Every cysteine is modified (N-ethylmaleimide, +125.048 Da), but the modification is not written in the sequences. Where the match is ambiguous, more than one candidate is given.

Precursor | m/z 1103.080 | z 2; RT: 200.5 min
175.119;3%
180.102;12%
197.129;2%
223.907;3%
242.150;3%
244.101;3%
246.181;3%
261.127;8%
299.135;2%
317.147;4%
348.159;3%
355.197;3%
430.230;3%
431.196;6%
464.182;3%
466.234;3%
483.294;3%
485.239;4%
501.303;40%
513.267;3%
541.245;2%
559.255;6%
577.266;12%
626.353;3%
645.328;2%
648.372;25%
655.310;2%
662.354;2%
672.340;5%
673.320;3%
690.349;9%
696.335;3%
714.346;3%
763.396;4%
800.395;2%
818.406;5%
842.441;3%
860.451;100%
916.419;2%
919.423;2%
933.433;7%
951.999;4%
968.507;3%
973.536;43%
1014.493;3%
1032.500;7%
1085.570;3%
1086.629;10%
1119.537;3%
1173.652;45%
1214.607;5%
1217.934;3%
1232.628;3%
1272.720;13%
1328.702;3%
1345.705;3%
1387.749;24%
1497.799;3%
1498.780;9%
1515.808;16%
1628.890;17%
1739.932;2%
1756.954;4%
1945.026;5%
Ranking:
1. LM(ox)STQLQDVSILPDFPGTVK: 99%
Explained intensity: 91%
Cleavages seen: 15 of 19
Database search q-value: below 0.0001
Protein's organism: Drosophila melanogaster
Neutral mass: 2204.145 Da
Residues the ladder does not order: L1-M2, P16-T18, V19-K20
Assigned peaks: 197.129 (b2-CH4SO), 242.150 (internal QL), 246.181 (y2), 261.127 (b2), 299.135 (internal STQ-H2O), 317.147 (internal STQ), 348.159 (b3), 355.197 (internal PGTV), 430.230 (internal STQL), 431.196 (b4-H2O), 464.182 (internal M(ox)STQ), 483.294 (y5-H2O), 485.239 (internal QLQD), 501.303 (y5), 513.267 (b5-CH4SO), 559.255 (b5-H2O), 577.266 (b5), 626.353 (b6-CH4SO), 648.372 (y6), 662.354 (a6), 672.340 (b6-H2O), 673.320 (b6-NH3), 690.349 (b6), 763.396 (y7), 800.395 (b7-H2O), 818.406 (b7), 842.441 (y8-H2O), 860.451 (y8), 933.433 (b8), 968.507 (b9-CH4SO), 973.536 (y9), 1014.493 (b9-H2O), 1032.500 (b9), 1086.629 (y10), 1119.537 (b10), 1173.652 (y11), 1214.607 (b11-H2O), 1232.628 (b11), 1272.720 (y12), 1345.705 (b12), 1387.749 (y13), 1497.799 (y14-H2O), 1498.780 (y14-NH3), 1515.808 (y14), 1628.890 (y15), 1739.932 (y16-NH3), 1756.954 (y16), 1945.026 (y18)

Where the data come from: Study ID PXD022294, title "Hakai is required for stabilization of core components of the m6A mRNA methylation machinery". The biological source of the sample is Drosophila melanogaster. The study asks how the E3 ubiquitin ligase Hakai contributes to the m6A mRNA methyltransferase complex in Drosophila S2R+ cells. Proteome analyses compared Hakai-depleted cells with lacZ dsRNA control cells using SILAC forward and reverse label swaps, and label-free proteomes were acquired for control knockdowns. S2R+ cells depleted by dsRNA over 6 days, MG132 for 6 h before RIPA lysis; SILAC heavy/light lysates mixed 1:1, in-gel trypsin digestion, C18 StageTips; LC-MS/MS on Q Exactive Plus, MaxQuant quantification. Experimental condition: strain: S2R+; material: cells; genotype: control knockdown (lacZ dsRNA). Protein cleavage by trypsin. Fragmentation was carried out by HCD, with Q Exactive Plus as the instrument.